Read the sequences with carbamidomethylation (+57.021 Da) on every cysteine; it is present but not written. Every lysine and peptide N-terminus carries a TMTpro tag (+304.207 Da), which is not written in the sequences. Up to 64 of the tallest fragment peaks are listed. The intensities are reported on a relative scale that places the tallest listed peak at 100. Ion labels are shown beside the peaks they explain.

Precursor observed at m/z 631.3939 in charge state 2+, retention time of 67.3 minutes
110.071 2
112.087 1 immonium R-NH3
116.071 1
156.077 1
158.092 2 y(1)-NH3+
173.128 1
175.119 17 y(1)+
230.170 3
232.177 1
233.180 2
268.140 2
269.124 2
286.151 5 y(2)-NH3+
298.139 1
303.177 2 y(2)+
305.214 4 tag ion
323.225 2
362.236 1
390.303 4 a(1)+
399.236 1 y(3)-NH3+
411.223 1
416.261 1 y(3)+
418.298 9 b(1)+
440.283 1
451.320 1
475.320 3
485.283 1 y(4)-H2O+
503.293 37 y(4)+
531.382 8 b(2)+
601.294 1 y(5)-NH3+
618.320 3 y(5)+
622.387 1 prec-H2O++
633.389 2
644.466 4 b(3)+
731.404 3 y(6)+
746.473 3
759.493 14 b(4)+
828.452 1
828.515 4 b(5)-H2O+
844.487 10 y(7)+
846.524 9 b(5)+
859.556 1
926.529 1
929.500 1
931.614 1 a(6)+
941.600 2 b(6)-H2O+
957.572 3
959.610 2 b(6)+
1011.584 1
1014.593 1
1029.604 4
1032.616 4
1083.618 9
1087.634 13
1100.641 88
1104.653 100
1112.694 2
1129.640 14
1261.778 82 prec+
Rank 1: ILIDSIQR (very strong, 99%)
Formula: C50[13C]7H101N13[15N]2O16 | Mass error: +0.5 ppm | Matched intensity: 45% | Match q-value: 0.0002 | Observed mass: 1260.773 Da

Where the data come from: The specimen is from Rattus norvegicus. Conditions of this sample: material: hippocampus; time: aged (70 weeks old at start); tmt mix: ethanol gavage and water gavage rats; fraction: 11. The proteins underwent trypsin digestion. Source instrument: Q Exactive HF.